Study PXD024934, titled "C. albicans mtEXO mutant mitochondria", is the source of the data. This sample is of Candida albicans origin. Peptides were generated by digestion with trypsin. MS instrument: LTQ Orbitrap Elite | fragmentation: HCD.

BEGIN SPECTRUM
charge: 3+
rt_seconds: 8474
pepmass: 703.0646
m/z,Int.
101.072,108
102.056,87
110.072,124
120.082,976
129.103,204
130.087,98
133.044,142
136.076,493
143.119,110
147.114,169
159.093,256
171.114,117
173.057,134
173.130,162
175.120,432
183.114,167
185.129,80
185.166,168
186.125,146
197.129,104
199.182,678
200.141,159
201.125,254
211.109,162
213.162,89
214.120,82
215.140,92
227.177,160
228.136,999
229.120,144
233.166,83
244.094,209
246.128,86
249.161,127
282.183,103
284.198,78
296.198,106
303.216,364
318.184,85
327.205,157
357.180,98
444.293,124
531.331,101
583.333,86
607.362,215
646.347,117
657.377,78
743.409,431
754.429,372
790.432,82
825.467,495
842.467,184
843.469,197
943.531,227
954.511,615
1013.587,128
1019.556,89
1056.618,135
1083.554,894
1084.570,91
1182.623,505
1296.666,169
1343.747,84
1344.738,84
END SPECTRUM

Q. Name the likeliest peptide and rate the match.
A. LISSSIYSSLLSIPDIDKR
Confidence: very high, 99%

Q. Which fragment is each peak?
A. 175.12 -> y1 | 303.22 -> y2 | 531.33 -> y4 | 646.35 -> y5 | 743.41 -> y6 | 943.53 -> y8 | 1056.62 -> y9 | 1343.75 -> y12 | 227.18 -> b2 | 296.20 -> b3-H2O | 199.18 -> a2 | 136.08 -> immonium Y

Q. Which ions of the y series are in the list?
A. y1, y2, y4, y5, y6, y8, y9 and y12.